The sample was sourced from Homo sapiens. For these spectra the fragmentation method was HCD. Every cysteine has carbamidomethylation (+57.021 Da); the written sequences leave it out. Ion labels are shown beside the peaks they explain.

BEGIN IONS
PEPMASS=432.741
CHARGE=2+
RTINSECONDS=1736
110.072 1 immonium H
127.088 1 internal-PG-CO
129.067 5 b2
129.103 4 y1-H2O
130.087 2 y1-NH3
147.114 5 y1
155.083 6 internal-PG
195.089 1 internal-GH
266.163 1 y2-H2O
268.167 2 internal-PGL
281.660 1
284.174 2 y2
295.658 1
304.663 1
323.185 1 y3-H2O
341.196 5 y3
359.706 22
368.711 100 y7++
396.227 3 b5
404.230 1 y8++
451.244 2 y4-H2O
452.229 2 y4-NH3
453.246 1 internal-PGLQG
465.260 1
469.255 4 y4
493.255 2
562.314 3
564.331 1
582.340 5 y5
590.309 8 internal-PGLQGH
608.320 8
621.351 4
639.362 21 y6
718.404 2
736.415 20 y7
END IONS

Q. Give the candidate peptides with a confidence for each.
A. GAPGLQGHK (99%)

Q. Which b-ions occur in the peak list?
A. b2 and b5.

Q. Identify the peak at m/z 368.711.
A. The peak at m/z 368.711 is the ion y7++, which here means the last 7 residues (PGLQGHK), charge 2+.